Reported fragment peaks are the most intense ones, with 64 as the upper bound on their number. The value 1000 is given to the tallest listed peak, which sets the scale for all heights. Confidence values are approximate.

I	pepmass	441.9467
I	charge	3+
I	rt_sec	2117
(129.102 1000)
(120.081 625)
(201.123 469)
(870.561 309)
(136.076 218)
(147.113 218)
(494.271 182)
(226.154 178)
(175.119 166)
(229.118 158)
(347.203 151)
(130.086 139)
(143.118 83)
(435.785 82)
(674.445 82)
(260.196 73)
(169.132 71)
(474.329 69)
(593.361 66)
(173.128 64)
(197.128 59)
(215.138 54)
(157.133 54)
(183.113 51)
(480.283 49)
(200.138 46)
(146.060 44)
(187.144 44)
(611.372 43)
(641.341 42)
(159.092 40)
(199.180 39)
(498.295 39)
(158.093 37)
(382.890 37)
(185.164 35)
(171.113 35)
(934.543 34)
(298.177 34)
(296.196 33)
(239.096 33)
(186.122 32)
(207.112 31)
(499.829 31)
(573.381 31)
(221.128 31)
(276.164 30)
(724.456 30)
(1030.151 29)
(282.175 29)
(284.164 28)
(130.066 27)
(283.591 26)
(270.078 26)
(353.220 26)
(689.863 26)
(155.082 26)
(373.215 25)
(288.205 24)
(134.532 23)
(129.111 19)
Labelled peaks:
147.113,y1 +K
260.196,y2 +I
187.144,y3^2+ +I
474.329,y4 +T
674.445,y6 +TV
870.561,y8 +PV
435.785,y8^2+
499.829,y9^2+ +K
229.118,b2 +VE
276.164,b5^2+ +PKP
129.102,y1-H2O
130.086,y1-NH3
201.123,a2
298.177,a3
498.295,int PVTVT
611.372,int PVTVTI
Peptide: VEPKPVTVTIIK
ID confidence: 0.99
Formula: C62H110N14O17
Theoretical neutral mass: 1322.8173 Da
Mass error: +0.7 ppm
Matched intensity: 48%
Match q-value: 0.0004
Species: Arabidopsis thaliana

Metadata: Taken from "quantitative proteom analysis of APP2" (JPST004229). Organism: Arabidopsis thaliana. Enzyme: trypsin. Fragment spectra were generated by HCD and measured on Orbitrap Exploris 480.